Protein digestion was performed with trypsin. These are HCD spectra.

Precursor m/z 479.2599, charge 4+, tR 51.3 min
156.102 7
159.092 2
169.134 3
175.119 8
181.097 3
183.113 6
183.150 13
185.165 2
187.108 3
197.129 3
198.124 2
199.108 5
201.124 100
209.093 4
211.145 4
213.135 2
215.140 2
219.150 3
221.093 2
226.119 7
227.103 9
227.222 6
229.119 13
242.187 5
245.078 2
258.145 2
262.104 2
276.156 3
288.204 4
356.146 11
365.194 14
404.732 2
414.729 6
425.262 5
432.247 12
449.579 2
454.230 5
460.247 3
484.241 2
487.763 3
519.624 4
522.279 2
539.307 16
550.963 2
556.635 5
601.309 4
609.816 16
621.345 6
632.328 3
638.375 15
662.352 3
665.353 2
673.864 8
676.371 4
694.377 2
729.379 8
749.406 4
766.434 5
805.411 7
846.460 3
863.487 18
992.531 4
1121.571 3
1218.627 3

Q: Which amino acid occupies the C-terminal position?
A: R, arginine.

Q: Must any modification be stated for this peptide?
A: None to report.

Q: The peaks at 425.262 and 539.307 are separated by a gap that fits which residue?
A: Difference 114.045, in line with asparagine (N) (residue mass 114.043).

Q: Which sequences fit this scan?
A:
1. DIEPIKPEEPQVNHLR, probability 0.99

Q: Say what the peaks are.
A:
* 201.124 = a2
* 863.487 = y7
* 609.816 = y10^2+
* 539.307 = y4
* 638.375 = y5
* 365.194 = internal NHL
* 229.119 = b2
* 183.150 = internal PI-CO
* 432.247 = y7^2+
* 356.146 = internal PEE
* 227.103 = internal EP
* 175.119 = y1
* 673.864 = y11^2+
* 226.119 = internal PQ
* 621.345 = y5-NH3
* 766.434 = y6
* 425.262 = y3
* 199.108 = internal EP-CO
* 242.187 = internal IK
* 454.230 = internal EPQV
* 209.093 = internal EP-H2O
* 749.406 = y6-NH3
* 211.145 = internal PI
* 519.624 = y13^3+
* 288.204 = y2
* 601.309 = y10-NH3^2+
* 992.531 = y8
* 846.460 = y7-NH3
* 1218.627 = y10
* 487.763 = y8-H2O^2+
* 1121.571 = y9
* 694.377 = internal PIKPEE
* 665.353 = y11-NH3^2+
* 484.241 = internal KPEE
* 449.579 = y11^3+
* 522.279 = y4-NH3
* 213.135 = y3^2+
* 198.124 = internal PQ-CO

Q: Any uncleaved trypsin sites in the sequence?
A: Missed cleavages: none.